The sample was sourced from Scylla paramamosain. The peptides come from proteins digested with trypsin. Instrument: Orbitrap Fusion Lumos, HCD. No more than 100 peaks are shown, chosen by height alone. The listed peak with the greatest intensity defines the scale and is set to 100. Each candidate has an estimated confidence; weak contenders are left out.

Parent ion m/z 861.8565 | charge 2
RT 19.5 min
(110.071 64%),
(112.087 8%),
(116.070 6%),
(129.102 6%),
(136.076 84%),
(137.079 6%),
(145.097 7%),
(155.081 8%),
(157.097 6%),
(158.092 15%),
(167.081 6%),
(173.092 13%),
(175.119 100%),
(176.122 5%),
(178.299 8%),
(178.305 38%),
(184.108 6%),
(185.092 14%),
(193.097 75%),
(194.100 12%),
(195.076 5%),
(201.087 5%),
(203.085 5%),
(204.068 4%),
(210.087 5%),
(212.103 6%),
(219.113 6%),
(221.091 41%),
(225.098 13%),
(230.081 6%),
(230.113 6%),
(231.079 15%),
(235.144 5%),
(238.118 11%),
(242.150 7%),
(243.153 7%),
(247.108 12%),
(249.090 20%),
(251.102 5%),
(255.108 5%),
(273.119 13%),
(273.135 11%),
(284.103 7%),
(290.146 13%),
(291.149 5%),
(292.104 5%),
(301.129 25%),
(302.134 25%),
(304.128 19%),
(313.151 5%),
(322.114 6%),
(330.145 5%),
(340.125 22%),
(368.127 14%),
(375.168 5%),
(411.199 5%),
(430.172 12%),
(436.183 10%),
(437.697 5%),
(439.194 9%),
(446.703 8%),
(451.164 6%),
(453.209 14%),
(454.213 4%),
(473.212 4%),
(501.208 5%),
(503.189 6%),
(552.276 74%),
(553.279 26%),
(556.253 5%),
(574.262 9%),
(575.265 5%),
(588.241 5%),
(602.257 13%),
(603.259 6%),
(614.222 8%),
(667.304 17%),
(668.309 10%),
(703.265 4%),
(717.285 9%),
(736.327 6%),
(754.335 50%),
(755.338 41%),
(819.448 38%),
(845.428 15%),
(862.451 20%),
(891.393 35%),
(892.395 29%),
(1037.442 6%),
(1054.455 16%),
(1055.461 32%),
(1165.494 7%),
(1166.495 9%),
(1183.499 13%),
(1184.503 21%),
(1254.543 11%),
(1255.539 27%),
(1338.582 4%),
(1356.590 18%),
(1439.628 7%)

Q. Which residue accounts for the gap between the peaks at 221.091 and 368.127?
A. Taking the difference yields 147.036, in agreement with methionine (M) with oxidation, residue mass 147.035.

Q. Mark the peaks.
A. 175.12 = y1 +R; 290.15 = y2 +D; 453.21 = y3 +Y; 552.28 = y4 +V; 667.30 = y5 +D; 754.34 = y6 +S; 891.39 = y7 +H; 1054.46 = y8 +Y; 1183.50 = y9 +E; 1254.54 = y10 +A; 221.09 = b2 +GY; 368.13 = b3 +M[Oxidation]; 717.29 = b12²⁺; 158.09 = y1-NH3; 273.12 = y2-NH3; 436.18 = y3-NH3; 736.33 = y6-H2O; 1165.49 = y9-H2O; 304.13 = b3-CH4SO; 451.16 = b4-H2O; 193.10 = a2; 145.10 = int(TA-CO); 155.08 = int(TA-H2O); 173.09 = int(TA); 201.09 = int(AE); 225.10 = int(HS); 231.08 = int(M[Oxidation]T-H2O); 249.09 = int(M[Oxidation]T); 273.14 = int(YH-CO); 301.13 = int(YH); 302.13 = int(TAE); 322.11 = int(HSD-H2O); 340.13 = int(HSD); 430.17 = int(EYH); 439.19 = int(HSDV); 501.21 = int(AEYH); 503.19 = int(YHSD); 110.07 = immonium H; 112.09 = immonium R-NH3; 136.08 = immonium Y; 137.08 = immonium Y iso1; 176.12 = y1 iso1; 194.10 = a2 iso1; 291.15 = y2 iso1; 454.21 = y3 iso1; 553.28 = y4 iso1; 668.31 = y5 iso1; 755.34 = y6 iso1; 892.40 = y7 iso1; 1166.50 = y9-H2O iso1

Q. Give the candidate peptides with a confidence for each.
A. GYM[Oxidation]TAEYHSDVYDR
ID confidence: 0.99